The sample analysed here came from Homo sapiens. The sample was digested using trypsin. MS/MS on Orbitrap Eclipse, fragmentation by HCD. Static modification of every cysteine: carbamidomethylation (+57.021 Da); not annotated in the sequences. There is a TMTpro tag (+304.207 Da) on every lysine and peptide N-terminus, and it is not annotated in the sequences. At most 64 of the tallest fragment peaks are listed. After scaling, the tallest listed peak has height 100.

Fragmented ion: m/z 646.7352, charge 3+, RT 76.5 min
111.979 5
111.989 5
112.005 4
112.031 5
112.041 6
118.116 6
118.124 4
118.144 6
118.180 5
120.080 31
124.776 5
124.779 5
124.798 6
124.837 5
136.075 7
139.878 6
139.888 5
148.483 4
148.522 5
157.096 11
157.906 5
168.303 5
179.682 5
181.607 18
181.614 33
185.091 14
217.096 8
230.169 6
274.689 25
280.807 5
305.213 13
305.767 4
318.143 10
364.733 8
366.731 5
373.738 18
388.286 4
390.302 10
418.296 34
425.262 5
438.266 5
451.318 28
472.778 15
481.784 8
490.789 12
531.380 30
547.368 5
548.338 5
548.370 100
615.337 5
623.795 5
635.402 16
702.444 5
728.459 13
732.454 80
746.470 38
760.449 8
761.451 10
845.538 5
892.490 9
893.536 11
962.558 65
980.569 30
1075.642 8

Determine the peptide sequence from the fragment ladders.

The precursor m/z of 646.7352 at charge 3+ translates to a neutral mass of 1937.184 Da.

For the y series, read from the C-terminus and start from water plus a proton (19.018):
y1 451.318: +432.300 = K(+304.21)
y2 548.370: +97.052 = P
y3 635.402: +87.032 = S
y4 732.454: +97.052 = P
y5 845.538: +113.084 = L/I
From: last y ion; to: whole peptide (MH+); difference: 1092.65 = a stretch that the mass alone does not identify

Take a proton (1.007) as the start and read the b series from the N-terminus:
b1 418.296: +417.289 = L/I with the terminal +304.21
b2 531.380: +113.084 = L/I
b4 746.470: +215.090 = a gap that fits N + T, or Q + S (order open)
b5 893.536: +147.066 = F
b6 980.569: +87.033 = S

Across the two ladders, b 980.569 to the complement of y 845.538: 113.09 = L/I

Combined: LL[215.090]FSLLPSPK. These steps give only the mass of each gap. L stands for leucine or isoleucine, which have the same mass.

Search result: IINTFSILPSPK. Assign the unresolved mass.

215.090 Da is NT, whose residues add up to 215.091.
The whole peptide comes to 1937.185 Da, against 1937.184 measured.

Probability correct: 99%
Annotation: [(120.080, "imm. F"), (157.096, "int PS-CO"), (185.091, "int PS"), (274.689, "y2++"), (305.213, "cleaved tag"), (366.731, "y4++"), (390.302, "a1"), (418.296, "b1"), (451.318, "y1"), (531.380, "b2"), (548.370, "y2"), (635.402, "y3"), (728.459, "b4-H2O"), (732.454, "y4"), (746.470, "b4"), (845.538, "y5"), (893.536, "b5"), (962.558, "b6-H2O"), (980.569, "b6"), (1075.642, "b7-H2O")]